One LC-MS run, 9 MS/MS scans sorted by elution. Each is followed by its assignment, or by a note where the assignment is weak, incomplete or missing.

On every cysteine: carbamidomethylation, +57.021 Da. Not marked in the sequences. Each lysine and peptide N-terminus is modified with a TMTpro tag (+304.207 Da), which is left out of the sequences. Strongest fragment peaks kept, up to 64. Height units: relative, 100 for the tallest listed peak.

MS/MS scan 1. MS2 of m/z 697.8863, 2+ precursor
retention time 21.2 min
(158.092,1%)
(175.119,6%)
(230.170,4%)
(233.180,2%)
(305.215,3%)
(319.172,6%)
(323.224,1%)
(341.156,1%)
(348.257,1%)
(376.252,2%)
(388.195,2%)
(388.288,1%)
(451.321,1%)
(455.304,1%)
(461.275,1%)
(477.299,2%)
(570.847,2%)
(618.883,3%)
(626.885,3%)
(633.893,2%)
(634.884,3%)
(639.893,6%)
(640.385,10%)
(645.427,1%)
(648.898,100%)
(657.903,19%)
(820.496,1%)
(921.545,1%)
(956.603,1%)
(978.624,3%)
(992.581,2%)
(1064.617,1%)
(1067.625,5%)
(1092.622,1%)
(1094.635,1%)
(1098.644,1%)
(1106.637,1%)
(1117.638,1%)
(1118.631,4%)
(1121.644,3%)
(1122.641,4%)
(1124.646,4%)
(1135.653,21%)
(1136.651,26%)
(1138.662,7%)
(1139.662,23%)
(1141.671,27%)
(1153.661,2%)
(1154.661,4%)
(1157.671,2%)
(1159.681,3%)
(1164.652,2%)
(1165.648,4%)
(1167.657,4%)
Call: no reliable match

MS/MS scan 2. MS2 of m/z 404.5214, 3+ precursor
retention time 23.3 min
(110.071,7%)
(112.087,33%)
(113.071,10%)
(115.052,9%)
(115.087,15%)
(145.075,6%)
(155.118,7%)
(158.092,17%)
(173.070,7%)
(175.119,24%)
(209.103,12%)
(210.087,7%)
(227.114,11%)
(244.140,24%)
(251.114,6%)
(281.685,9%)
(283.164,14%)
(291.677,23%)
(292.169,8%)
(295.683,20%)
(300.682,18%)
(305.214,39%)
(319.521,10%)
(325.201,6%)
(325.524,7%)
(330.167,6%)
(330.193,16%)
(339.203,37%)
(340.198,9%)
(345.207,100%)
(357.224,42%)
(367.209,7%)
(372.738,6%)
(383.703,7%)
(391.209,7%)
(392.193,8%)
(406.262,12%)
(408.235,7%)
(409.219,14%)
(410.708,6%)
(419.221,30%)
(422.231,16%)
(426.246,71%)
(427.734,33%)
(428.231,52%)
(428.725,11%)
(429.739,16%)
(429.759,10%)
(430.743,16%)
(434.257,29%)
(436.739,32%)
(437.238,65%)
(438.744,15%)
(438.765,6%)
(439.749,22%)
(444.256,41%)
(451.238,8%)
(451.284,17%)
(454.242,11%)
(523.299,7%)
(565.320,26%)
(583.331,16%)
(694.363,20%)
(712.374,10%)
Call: not identified

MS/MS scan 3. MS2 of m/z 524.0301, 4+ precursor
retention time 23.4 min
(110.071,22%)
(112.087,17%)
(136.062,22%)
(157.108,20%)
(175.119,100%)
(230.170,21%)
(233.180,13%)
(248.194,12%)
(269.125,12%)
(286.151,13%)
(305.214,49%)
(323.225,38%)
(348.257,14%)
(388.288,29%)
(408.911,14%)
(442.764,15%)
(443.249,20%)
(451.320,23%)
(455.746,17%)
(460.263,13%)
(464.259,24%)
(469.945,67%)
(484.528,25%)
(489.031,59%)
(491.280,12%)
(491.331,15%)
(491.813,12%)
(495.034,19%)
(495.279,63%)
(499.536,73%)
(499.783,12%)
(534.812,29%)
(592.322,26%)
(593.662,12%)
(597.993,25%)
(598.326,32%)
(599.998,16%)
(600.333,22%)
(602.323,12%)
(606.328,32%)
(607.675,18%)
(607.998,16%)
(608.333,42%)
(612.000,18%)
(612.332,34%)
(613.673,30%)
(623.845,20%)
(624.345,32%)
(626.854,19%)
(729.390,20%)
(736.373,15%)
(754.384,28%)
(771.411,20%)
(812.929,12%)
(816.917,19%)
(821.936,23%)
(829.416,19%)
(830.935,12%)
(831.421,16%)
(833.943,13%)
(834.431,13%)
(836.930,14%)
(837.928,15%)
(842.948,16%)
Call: no reliable match

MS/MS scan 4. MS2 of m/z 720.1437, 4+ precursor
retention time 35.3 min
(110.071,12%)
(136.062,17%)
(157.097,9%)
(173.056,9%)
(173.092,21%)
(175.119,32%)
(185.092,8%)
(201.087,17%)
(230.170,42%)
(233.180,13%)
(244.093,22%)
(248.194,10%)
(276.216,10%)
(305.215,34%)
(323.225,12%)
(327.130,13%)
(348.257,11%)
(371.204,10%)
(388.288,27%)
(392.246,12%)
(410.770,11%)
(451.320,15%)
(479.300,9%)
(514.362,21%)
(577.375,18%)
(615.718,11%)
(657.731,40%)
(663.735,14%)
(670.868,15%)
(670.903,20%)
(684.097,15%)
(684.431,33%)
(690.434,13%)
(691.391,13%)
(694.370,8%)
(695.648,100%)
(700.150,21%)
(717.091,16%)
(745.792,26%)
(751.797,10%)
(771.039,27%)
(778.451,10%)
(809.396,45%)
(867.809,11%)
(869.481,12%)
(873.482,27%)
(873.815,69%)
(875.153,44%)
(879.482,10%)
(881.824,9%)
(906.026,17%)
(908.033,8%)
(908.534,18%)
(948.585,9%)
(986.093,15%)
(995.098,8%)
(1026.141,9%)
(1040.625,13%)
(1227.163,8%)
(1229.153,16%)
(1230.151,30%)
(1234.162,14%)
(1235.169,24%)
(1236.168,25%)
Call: no confident match

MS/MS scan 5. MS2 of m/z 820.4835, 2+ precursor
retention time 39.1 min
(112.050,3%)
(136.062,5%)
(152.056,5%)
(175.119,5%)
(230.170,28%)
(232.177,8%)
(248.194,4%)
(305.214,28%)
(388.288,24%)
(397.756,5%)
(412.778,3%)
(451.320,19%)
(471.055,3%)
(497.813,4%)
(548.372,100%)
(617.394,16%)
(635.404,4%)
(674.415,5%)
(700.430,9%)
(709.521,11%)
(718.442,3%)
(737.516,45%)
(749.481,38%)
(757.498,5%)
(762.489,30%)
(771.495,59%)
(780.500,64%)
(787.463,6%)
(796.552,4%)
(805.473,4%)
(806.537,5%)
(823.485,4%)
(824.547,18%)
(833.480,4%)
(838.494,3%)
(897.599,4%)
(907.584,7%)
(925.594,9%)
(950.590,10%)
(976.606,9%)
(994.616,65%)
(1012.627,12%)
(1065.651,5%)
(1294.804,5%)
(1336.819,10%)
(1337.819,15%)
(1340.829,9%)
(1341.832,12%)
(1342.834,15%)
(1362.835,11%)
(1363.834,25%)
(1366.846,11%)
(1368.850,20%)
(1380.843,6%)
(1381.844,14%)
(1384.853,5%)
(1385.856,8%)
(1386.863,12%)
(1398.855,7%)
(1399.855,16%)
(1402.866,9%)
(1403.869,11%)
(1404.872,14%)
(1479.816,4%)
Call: no reliable match

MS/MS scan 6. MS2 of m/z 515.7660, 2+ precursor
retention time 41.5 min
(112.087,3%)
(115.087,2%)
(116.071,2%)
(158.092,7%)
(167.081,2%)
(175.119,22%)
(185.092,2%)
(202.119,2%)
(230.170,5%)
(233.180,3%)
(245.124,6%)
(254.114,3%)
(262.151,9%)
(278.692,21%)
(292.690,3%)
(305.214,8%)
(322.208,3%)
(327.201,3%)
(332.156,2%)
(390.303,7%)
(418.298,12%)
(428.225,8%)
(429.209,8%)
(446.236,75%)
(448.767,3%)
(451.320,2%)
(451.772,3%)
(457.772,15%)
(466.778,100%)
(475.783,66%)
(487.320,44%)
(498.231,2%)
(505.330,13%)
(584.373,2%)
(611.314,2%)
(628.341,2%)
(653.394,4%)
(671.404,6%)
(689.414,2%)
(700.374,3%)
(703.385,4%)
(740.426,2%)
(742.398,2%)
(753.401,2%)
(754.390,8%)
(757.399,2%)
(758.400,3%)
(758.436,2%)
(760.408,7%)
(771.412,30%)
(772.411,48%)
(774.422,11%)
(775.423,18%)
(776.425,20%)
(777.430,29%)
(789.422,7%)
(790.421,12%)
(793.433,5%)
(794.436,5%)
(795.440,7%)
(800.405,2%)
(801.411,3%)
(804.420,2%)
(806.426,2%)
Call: none found

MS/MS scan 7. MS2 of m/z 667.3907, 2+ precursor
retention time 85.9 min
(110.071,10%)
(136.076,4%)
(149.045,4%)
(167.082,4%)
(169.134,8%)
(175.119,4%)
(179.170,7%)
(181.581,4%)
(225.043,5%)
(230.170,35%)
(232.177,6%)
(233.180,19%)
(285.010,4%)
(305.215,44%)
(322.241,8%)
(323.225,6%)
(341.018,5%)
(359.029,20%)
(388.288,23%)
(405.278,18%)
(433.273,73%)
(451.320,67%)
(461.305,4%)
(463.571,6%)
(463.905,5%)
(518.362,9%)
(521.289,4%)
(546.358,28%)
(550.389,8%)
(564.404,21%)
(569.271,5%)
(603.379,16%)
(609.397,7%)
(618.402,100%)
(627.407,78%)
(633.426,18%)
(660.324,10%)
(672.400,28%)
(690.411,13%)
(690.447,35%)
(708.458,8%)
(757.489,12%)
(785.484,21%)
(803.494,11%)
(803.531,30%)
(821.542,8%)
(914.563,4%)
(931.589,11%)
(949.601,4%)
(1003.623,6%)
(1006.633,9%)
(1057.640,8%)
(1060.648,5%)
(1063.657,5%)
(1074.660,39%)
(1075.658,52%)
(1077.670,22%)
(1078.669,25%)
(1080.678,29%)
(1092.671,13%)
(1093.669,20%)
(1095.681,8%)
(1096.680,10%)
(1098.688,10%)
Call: not identified

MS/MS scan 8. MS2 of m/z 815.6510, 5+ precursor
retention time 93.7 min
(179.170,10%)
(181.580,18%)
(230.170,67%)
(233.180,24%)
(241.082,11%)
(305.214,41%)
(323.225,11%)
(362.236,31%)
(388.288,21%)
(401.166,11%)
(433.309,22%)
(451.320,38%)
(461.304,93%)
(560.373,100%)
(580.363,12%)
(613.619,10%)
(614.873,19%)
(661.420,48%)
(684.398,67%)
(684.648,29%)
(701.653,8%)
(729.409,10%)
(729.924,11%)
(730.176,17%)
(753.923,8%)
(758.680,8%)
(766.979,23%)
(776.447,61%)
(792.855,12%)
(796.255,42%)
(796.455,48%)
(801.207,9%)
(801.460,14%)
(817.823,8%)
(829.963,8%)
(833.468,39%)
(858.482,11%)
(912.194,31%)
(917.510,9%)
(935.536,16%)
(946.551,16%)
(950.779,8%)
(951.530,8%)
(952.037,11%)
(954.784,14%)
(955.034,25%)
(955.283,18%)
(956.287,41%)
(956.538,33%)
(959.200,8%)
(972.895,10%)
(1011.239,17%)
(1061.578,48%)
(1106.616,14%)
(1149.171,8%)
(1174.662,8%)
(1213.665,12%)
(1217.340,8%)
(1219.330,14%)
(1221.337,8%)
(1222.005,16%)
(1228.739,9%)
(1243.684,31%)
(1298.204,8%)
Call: no confident match

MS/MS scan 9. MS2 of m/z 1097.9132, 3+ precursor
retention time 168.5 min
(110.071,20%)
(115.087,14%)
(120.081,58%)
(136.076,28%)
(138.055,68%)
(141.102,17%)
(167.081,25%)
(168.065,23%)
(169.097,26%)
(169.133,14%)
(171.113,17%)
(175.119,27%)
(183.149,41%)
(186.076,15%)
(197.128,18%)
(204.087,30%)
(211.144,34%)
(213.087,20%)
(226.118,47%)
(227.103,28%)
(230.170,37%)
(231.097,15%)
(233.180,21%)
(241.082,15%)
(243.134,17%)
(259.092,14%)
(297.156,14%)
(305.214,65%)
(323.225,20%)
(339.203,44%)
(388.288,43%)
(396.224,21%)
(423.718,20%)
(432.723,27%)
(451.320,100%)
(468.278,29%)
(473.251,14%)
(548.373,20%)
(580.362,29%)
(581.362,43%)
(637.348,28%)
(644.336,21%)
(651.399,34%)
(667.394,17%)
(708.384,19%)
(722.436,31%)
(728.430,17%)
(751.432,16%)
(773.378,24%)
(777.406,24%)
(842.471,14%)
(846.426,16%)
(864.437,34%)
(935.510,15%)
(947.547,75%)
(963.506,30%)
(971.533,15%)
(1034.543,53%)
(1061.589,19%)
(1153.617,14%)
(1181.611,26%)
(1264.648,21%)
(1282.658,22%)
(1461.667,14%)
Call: unknown

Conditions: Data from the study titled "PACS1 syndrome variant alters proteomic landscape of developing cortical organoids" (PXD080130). This sample is of Homo sapiens origin. Conditions of this sample: material: cortical organoids. The digesting enzyme was trypsin. Fragment spectra were generated by HCD and measured on Orbitrap Fusion Lumos.